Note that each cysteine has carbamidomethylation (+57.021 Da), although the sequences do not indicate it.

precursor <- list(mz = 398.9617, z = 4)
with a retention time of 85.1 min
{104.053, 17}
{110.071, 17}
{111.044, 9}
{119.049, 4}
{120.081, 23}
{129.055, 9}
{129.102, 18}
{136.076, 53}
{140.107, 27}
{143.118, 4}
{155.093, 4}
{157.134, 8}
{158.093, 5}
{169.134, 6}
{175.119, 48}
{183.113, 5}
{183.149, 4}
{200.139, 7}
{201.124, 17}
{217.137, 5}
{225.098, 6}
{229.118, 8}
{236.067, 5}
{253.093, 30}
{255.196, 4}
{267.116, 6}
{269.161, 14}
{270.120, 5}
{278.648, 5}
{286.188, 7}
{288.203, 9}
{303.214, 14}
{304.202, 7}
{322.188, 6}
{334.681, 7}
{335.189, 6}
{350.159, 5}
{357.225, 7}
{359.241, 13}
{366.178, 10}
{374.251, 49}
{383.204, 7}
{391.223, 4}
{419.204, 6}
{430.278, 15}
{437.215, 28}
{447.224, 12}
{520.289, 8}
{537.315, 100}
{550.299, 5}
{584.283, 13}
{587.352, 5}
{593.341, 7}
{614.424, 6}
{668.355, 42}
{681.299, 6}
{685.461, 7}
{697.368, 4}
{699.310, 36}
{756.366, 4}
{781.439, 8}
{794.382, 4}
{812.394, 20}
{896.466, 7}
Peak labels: 104.053: immonium M | 110.071: immonium H | 120.081: immonium F | 136.076: immonium Y | 158.093: y1-NH3 | 175.119: y1 | 200.139: internal AK | 201.124: a2 | 225.098: internal DH-CO | 229.118: b2 | 253.093: internal DH | 269.161: y4²⁺ | 286.188: y2-NH3 | 303.214: y2 | 322.188: internal HK(prop) | 334.681: y5²⁺ | 357.225: y3-NH3 | 366.178: b3 | 374.251: y3 | 391.223: y6²⁺ | 437.215: internal DHK(prop) | 447.224: internal K(prop)FD | 520.289: y4-NH3 | 537.315: y4 | 550.299: b4 | 584.283: internal DHK(prop)F | 668.355: y5 | 697.368: b5 | 781.439: y6 | 794.382: b6-H2O | 812.394: b6 | 896.466: y7
Likeliest peptide: LDHK(prop)FDLMYAKR (probable)
Formula: C73H113N19O19S; Calculated monoisotopic mass: 1591.8181 Da; Share of listed intensity explained: 69%; Cleavages seen: 10 of 11; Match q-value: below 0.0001; Order not shown by the fragments: L1-D2

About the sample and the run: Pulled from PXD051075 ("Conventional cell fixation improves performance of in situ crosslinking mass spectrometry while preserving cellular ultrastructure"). The study's record names Escherichia coli and Homo sapiens. Recorded for this sample: strain: A549; material: cells; treatment: 4% formaldehyde fixation; dose: 1 mM labeling reagent; time: 30 min labeling; medium: Ham's F-12K with 10% FBS. Digestion protease: trypsin. Measured on Orbitrap Eclipse (HCD).